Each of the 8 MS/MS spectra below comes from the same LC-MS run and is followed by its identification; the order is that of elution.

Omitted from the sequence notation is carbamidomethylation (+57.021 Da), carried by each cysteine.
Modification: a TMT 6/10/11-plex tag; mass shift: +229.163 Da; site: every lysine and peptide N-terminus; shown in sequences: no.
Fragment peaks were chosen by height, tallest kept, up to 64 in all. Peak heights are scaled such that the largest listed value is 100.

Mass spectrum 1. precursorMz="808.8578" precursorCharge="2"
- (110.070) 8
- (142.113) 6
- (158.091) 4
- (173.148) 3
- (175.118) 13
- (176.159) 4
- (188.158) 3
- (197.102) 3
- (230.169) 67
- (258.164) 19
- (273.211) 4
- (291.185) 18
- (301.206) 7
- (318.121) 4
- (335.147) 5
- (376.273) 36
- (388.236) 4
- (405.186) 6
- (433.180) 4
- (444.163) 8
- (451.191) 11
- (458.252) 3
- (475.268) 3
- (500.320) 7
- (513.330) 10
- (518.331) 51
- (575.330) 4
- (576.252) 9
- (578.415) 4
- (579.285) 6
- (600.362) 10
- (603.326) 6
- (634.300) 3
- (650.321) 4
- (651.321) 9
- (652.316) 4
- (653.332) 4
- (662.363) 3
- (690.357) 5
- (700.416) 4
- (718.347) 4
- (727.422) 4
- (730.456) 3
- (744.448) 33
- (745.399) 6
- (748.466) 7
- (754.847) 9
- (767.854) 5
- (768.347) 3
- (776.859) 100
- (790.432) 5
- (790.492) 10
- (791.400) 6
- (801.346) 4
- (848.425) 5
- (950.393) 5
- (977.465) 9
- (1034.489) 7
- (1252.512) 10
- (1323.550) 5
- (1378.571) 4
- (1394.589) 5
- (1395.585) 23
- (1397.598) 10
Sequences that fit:
#1 ASSQSSAEGM[Oxidation]TCR	probable, 90%
Explained peaks: 776.859 -> precursor-64^2, 230.169 -> intact tag, 175.118 -> y1, 1252.512 -> y12-64, 576.252 -> y5-64, 977.465 -> b8, 1034.489 -> b9, 301.206 -> b1, 603.326 -> b4, 690.357 -> b5, 848.425 -> b7, 335.147 -> y2, 950.393 -> y9-64, 158.091 -> y1-17, 318.121 -> y2-17, 273.211 -> a1, 388.236 -> b2, 575.330 -> a4, 475.268 -> b3, 662.363 -> a5

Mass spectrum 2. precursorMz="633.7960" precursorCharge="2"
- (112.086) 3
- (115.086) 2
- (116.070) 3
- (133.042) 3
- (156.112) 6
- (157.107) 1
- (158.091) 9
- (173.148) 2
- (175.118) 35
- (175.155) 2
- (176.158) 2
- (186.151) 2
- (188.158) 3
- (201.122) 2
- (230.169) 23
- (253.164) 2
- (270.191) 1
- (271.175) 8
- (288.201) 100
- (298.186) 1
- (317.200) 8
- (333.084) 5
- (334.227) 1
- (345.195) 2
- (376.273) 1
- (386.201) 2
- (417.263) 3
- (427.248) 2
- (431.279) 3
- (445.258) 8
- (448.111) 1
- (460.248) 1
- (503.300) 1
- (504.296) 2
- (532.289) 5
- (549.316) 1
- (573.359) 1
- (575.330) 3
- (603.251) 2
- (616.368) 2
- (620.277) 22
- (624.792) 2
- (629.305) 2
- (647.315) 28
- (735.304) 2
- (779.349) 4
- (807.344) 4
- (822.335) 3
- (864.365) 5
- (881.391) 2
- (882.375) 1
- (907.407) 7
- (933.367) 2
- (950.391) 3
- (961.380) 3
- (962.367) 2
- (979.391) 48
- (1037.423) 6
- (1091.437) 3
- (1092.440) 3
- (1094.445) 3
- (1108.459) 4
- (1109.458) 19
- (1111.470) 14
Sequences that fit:
#1 SQSDCGDLR	secure, 99%
Explained peaks: 288.201 -> y2, 979.391 -> b7, 175.118 -> y1, 647.315 -> b4, 230.169 -> intact tag, 620.277 -> y5, 158.091 -> y1-17, 271.175 -> y2-17, 317.200 -> b1, 445.258 -> b2, 333.084 -> internal-DCG, 864.365 -> b6, 532.289 -> b3, 807.344 -> b5, 779.349 -> a5, 822.335 -> y7, 961.380 -> b7-18, 133.042 -> immonium C(cam), 112.086 -> immonium R-17, 417.263 -> a2, 950.391 -> y8, 603.251 -> y5-17, 962.367 -> b7-17, 504.296 -> a3, 735.304 -> y6, 629.305 -> b4-18, 624.792 -> precursor-18^2, 427.248 -> b2-18, 933.367 -> y8-17, 386.201 -> y3-17, 270.191 -> y2-18, 460.248 -> y4, 157.107 -> y1-18, 448.111 -> internal-DCGD

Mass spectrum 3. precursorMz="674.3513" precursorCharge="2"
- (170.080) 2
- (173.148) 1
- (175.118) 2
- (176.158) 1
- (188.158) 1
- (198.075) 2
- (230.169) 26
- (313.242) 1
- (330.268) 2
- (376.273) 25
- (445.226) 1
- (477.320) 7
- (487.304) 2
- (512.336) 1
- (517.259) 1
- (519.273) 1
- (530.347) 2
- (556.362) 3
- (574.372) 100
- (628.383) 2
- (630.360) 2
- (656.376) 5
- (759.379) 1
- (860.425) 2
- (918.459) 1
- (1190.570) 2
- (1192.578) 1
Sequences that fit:
#1 AEGGTNTLAER	probable, 90%
Explained peaks: 230.169 -> intact tag, 175.118 -> y1, 860.425 -> b7, 759.379 -> b6, 918.459 -> y9

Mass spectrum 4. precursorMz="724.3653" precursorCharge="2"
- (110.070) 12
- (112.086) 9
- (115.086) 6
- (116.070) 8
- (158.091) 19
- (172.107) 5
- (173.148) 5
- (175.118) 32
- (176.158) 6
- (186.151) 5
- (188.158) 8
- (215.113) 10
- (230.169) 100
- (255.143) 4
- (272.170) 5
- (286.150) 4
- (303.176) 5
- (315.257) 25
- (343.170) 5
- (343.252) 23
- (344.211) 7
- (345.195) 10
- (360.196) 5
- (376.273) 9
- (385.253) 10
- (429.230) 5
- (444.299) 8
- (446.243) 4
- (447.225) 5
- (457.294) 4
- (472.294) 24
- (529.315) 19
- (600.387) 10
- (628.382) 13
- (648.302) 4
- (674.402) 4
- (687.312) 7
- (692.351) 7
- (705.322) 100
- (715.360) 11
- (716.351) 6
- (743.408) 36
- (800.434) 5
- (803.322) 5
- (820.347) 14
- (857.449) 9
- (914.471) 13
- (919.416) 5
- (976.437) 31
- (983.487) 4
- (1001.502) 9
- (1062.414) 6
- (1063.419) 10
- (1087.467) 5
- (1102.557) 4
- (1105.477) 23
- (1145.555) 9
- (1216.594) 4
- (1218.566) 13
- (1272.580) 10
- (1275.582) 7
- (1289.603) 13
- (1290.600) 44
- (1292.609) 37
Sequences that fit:
#1 LEGVDGGGSSGAGR	secure, 99%
Explained peaks: 705.322 -> y9, 230.169 -> intact tag, 743.408 -> b5, 175.118 -> y1, 976.437 -> y12, 315.257 -> a1, 472.294 -> b2, 343.252 -> b1, 1105.477 -> y13, 158.091 -> y1-17, 529.315 -> b3, 820.347 -> y10, 914.471 -> b8, 628.382 -> b4, 715.360 -> precursor-18^2, 600.387 -> a4, 215.113 -> y2-17, 1001.502 -> b9, 1145.555 -> b11, 857.449 -> b7, 112.086 -> immonium R-17, 444.299 -> a2, 687.312 -> y9-18, 800.434 -> b6, 303.176 -> y3, 343.170 -> y4-17, 360.196 -> y4, 1087.467 -> y13-18, 803.322 -> y10-17, 919.416 -> y11, 447.225 -> y5, 648.302 -> y8, 983.487 -> b9-18, 1216.594 -> b12, 286.150 -> y3-17

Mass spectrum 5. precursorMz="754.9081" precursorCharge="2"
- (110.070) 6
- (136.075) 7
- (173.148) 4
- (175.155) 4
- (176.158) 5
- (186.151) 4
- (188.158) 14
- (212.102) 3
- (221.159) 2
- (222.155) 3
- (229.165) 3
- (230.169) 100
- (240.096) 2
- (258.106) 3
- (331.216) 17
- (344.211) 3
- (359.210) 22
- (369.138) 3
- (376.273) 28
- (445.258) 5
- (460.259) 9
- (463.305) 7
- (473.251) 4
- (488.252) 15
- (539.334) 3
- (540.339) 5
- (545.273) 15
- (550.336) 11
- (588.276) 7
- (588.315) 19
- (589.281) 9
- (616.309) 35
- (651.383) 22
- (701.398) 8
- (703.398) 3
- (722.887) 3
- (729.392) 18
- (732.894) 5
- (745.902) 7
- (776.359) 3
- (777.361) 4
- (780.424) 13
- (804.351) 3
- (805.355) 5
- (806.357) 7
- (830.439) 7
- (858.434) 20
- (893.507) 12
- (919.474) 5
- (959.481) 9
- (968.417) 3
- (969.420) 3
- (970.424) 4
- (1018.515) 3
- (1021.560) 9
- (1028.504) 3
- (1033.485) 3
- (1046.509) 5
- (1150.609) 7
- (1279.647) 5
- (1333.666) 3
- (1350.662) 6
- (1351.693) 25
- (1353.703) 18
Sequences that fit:
#1 EEGALETSSK	secure, 99%
Explained peaks: 230.169 -> intact tag, 616.309 -> b4, 376.273 -> y1, 359.210 -> b1, 651.383 -> y4, 858.434 -> b6, 588.315 -> a4, 729.392 -> b5, 331.216 -> a1, 545.273 -> b3, 488.252 -> b2, 780.424 -> y5, 893.507 -> y6, 550.336 -> y3, 959.481 -> b7, 1021.560 -> y8, 460.259 -> a2, 701.398 -> a5, 463.305 -> y2, 745.902 -> precursor-18^2, 1150.609 -> y9, 830.439 -> a6, 1046.509 -> b8, 1028.504 -> b8-18, 258.106 -> internal-EGA, 1018.515 -> a8, 240.096 -> internal-EGA-18

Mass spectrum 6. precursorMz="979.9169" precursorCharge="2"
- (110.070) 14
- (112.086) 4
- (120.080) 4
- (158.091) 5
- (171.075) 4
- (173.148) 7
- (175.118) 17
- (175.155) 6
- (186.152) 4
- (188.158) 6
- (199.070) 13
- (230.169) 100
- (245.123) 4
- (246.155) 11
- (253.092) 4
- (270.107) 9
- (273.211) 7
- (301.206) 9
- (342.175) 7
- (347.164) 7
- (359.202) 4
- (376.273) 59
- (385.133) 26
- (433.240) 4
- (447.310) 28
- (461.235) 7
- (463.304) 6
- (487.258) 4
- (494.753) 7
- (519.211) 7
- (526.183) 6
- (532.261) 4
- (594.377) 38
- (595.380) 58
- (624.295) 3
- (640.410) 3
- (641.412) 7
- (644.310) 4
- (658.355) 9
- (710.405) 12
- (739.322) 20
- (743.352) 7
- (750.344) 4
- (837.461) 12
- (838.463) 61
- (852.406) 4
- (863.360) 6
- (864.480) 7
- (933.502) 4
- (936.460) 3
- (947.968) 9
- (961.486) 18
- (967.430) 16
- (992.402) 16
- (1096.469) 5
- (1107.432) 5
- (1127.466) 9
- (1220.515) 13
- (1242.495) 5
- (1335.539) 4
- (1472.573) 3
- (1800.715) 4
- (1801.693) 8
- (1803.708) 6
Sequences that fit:
#1 ACYDIDECSEQPSR	secure, 99%
Explained peaks: 230.169 -> intact tag, 739.322 -> b4, 175.118 -> y1, 967.430 -> b6, 992.402 -> y8, 1220.515 -> y10, 301.206 -> b1, 461.235 -> b2, 342.175 -> y3-17, 273.211 -> a1, 863.360 -> y7, 1096.469 -> b7, 1107.432 -> y9, 158.091 -> y1-17, 1335.539 -> y11, 487.258 -> y4, 852.406 -> b5, 433.240 -> a2, 112.086 -> immonium R-17, 359.202 -> y3, 245.123 -> y2-17, 1472.573 -> b10, 624.295 -> b3

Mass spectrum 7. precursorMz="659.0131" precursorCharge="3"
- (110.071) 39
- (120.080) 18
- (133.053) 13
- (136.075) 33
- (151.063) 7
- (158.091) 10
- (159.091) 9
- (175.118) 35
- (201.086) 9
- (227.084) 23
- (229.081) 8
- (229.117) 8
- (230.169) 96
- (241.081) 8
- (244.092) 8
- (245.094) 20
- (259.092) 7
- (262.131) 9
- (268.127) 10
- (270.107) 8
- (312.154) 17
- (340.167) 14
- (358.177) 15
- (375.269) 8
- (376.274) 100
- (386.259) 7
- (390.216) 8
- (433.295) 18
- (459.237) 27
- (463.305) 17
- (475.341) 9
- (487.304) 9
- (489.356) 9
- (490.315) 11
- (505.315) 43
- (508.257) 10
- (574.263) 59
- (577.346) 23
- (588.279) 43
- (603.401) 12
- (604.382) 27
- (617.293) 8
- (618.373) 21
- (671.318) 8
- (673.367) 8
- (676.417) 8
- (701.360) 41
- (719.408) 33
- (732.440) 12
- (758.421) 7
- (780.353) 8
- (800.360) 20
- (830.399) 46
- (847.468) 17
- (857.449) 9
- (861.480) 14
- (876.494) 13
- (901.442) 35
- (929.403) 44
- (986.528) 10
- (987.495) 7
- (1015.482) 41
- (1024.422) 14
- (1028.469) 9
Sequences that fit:
#1 NDELEANIQDVEK	secure, 99%
Explained peaks: 376.274 -> y1, 230.169 -> intact tag, 830.399 -> b5, 588.279 -> b3, 505.315 -> y2, 701.360 -> b4, 1015.482 -> b7, 901.442 -> b6, 719.408 -> y4, 604.382 -> y3, 459.237 -> b2, 847.468 -> y5, 487.304 -> y2-18, 673.367 -> a4

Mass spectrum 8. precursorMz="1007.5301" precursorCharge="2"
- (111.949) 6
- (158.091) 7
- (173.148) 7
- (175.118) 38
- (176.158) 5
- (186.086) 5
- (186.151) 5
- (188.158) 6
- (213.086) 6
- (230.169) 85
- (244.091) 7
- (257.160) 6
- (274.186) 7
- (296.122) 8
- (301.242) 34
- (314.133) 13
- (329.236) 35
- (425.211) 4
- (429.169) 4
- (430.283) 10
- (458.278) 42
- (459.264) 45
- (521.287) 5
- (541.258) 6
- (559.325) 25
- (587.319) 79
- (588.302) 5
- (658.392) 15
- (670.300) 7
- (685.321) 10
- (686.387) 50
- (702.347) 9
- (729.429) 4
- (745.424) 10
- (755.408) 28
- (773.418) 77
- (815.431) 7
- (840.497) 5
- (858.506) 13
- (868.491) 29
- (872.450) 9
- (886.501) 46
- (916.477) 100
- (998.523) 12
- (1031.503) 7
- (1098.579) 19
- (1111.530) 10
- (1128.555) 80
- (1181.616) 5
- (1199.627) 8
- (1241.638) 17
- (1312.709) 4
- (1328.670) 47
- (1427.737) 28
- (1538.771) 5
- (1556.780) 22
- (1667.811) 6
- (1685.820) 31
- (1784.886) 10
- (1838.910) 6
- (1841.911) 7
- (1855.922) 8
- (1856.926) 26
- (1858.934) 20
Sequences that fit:
#1 VEEVSLPDTINEGQVR	secure, 99%
Explained peaks: 916.477 -> y8, 230.169 -> intact tag, 1128.555 -> y10, 587.319 -> b3, 773.418 -> b5, 686.387 -> b4, 1328.670 -> y12, 886.501 -> b6, 459.264 -> y4, 458.278 -> b2, 175.118 -> y1, 329.236 -> b1, 301.242 -> a1, 1685.820 -> y15, 868.491 -> b6-18, 755.408 -> b5-18, 1427.737 -> y13, 559.325 -> a3, 1556.780 -> y14, 1098.579 -> b8, 1241.638 -> y11, 658.392 -> a4, 858.506 -> a6, 314.133 -> internal-PDT, 998.523 -> precursor-18^2, 430.283 -> a2, 745.424 -> a5, 685.321 -> y6-17, 1111.530 -> y10-17, 702.347 -> y6, 1199.627 -> b9, 296.122 -> internal-PDT-18, 815.431 -> y7, 274.186 -> y2, 670.300 -> internal-PDTINE, 1031.503 -> y9, 158.091 -> y1-17, 244.091 -> internal-NE, 1667.811 -> y15-18, 257.160 -> y2-17, 541.258 -> internal-PDTIN, 213.086 -> internal-PD, 186.086 -> internal-GQ, 1538.771 -> b12-17, 1181.616 -> b9-18, 588.302 -> y5, 429.169 -> internal-NEGQ, 1312.709 -> b10

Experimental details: The peptides result from digestion with trypsin. Ions fragmented via HCD.